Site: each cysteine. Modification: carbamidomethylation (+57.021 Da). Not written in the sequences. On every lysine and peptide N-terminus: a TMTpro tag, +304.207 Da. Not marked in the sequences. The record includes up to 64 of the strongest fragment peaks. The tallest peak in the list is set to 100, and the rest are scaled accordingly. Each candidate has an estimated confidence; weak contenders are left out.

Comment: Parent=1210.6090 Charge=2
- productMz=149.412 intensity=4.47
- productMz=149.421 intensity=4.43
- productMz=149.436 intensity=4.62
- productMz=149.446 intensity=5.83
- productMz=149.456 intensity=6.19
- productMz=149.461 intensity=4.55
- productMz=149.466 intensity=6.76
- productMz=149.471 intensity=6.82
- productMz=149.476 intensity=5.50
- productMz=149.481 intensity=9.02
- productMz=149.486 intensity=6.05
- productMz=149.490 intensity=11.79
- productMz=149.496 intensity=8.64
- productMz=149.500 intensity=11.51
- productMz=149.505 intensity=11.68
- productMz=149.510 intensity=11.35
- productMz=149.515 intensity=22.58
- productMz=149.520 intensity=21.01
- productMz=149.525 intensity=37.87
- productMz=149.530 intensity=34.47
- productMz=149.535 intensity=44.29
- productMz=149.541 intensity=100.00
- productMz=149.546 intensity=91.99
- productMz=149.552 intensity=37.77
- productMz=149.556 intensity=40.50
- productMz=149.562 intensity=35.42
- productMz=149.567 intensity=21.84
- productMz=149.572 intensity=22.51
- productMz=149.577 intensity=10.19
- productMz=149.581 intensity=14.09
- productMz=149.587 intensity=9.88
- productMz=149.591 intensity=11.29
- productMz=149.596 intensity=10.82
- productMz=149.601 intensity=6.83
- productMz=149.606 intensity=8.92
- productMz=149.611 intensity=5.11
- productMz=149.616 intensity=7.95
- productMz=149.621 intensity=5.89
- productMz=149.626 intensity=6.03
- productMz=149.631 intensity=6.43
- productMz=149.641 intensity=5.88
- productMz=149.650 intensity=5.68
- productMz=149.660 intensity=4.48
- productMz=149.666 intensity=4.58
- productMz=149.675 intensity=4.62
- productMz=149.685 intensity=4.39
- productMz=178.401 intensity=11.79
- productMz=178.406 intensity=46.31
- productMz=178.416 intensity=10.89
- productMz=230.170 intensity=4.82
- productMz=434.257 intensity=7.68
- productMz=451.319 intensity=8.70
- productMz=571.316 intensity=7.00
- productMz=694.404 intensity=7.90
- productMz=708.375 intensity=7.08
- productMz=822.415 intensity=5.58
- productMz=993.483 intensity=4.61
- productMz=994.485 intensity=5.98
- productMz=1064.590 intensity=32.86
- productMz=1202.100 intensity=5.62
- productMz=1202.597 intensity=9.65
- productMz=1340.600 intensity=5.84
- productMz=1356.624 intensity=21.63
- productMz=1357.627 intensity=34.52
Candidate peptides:
* EHHNGNFTDPSSVNEK: 90%
Mods: only the fixed ones; Elemental formula: C91[13C]14H160N26[15N]4O35; Share of listed intensity explained: 15%; Cleavages seen: 8 of 15; Species: Homo sapiens; Neutral mass: 2419.203 Da; Order taken from the database: G5-N6, F7-D9, P10-V13, N14-E15
Matched peaks:
b1+ 434.257
y1+ 451.319
b2+ 571.316
y3+ 694.404
b3+ 708.375
b4+ 822.415
b6+ 993.483
y7+ 1064.590
precursor-NH3++ 1202.100
precursor-NH3++ iso1 1202.597
b9+ 1356.624
b9+ iso1 1357.627

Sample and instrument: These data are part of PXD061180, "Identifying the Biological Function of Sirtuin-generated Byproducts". Taxonomy: Homo sapiens. The sample: strain: HCT116; material: cell lysate; extract: soluble fraction after 48-58 °C heat gradient; multiplexed treatments: water control, O-acetyl-ADP-ribose, ADP-ribose, nicotinamide, NAD, AMP (1 mM each). Digestion enzyme: trypsin. The instrument in this experiment was Orbitrap Fusion Lumos; ions were fragmented by HCD.